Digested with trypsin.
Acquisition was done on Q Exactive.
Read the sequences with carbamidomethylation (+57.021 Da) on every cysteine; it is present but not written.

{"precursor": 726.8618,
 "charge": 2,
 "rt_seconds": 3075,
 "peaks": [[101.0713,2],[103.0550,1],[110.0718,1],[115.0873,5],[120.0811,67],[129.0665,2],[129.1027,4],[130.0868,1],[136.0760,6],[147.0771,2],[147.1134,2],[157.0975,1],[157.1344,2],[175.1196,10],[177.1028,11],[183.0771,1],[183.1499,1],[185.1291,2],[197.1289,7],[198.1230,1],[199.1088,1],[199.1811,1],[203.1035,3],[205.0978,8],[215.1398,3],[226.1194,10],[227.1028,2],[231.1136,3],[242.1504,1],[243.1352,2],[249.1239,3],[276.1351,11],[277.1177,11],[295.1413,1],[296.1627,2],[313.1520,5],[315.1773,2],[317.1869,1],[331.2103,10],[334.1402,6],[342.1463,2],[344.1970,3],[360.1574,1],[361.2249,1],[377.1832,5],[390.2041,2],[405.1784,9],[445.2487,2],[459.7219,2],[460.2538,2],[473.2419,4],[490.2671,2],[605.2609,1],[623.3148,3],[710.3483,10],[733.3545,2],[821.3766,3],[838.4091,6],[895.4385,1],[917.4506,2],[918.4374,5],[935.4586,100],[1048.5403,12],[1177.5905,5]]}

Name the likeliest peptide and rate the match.
1. AGFELPQSYEGVR (confidence 99%)

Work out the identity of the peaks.
y8 (935.4586); immonium F (120.0811); y9 (1048.5403); b3 (276.1351); int FE (277.1177); int GF-CO (177.1028); int PQ (226.1194); y6 (710.3483); y1 (175.1196); y3 (331.2103); b4 (405.1784); int GF (205.0978); immonium Y (136.0760); y7 (838.4091); int GFE (334.1402); a4 (377.1832); y8-NH3 (918.4374); y10 (1177.5905); int PQS (313.1520); int GV-CO (129.1027); int EL-CO (215.1398); y5 (623.3148); int FE-CO (249.1239); y7-NH3 (821.3766); b2 (129.0665); int FEL (390.2041); y8-H2O (917.4506); y8-NH3 2+ (459.7219); a2 (101.0713); int EL (243.1352); y4 (460.2538); int PQS-H2O (295.1413); int PQSYE (605.2609); int PQ-CO (198.1230); int GV (157.0975)

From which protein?
Phosphomannomutase/phosphoglucomutase (HMPREF9195_00748, A0AA87TFE5, Treponema medium), residues 465 to 477.

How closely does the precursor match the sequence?
Error in ppm: +3.1 (calculated m/z 726.8595).

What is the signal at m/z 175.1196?
m/z 175.1196 is assigned as y1, that is, the last residue (R), charge 1+.